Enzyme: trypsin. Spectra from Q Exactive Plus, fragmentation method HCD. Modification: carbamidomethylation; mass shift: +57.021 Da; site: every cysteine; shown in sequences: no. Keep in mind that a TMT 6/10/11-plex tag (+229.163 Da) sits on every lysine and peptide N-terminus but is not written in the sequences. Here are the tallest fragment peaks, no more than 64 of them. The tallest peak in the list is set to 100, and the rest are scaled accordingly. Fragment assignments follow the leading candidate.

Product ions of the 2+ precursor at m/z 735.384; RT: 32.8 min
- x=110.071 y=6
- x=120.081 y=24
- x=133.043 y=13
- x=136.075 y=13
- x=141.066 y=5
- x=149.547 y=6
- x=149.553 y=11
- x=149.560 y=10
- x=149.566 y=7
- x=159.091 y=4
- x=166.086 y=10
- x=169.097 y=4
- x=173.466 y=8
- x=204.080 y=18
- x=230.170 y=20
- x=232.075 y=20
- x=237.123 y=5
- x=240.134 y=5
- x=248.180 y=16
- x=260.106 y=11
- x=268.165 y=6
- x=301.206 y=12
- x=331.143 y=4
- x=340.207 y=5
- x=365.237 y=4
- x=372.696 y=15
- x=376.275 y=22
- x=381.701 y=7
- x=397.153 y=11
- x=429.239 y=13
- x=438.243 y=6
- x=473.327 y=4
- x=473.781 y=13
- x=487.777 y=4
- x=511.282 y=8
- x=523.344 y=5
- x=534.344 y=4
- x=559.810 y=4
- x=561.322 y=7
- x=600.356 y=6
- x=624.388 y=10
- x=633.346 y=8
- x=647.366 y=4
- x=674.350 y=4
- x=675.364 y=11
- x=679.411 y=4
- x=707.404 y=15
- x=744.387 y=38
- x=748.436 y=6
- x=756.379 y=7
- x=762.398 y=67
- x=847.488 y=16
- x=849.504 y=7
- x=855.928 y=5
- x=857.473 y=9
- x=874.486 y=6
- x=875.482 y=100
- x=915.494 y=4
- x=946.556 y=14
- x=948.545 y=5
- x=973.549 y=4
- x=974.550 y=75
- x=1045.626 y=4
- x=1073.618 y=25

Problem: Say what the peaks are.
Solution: y(1) +F at 166.086; y(2) +A at 237.123; y(3) +C at 397.153; b(1) +A at 301.206; b(3) +PY at 561.322; b(5) +GG at 675.364; b(6) +S at 762.398; b(7) +L at 875.482; b(8) +V at 974.550; b(9) +V at 1073.618; b(6)-H2O at 744.387; b(7)-H2O at 857.473; a(5) at 647.366; a(7) at 847.488; a(8) at 946.556; a(9) at 1045.626; int CA-CO at 204.080; int CA at 232.075; int VC at 260.106; int VCA at 331.143; Imm-F at 120.081; Imm-C(cam) at 133.043; Imm-Y at 136.075; intact tag at 230.170

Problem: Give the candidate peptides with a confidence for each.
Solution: APYGGSLVVCAF (firm, 99%)

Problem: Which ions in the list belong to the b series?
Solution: b1, b3, b5, b6, b7, b8 and b9.

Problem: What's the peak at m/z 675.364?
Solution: m/z: 675.364 | Ion: b(5) | Description: the first 5 residues (APYGG), charge 1+

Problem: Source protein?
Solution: 2-isopropylmalate synthase (CTHT_0012270, G0S142, Chaetomium thermophilum), residues 329 to 340.

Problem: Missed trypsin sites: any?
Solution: The peptide contains none.